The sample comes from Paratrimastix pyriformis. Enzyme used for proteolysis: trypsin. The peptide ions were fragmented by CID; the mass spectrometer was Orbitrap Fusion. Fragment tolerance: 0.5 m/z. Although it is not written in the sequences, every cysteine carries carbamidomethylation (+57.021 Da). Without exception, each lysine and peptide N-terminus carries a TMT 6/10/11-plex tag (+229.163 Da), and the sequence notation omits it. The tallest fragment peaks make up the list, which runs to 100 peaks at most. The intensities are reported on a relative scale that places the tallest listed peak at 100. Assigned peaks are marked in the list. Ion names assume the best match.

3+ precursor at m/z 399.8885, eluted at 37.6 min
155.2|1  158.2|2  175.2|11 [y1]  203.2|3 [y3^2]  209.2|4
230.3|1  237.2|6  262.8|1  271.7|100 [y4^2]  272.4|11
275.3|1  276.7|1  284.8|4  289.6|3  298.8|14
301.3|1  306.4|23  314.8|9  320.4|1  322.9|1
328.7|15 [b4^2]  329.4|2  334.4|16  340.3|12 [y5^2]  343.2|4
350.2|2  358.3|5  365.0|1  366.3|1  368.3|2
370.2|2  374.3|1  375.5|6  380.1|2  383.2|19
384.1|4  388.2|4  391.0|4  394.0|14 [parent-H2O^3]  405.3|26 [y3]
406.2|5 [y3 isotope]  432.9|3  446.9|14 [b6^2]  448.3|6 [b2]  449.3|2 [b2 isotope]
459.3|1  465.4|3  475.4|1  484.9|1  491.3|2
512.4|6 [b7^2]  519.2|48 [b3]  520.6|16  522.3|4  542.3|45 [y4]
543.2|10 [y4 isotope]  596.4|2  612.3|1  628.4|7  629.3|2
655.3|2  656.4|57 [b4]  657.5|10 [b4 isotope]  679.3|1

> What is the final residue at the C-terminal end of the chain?
Arginine, symbol R.

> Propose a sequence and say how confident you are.
AFAHHVMR
Estimated confidence: very strong, 99%

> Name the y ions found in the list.
y1, y3, y4 and y5.

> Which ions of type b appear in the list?
b2, b3, b4, b6 and b7.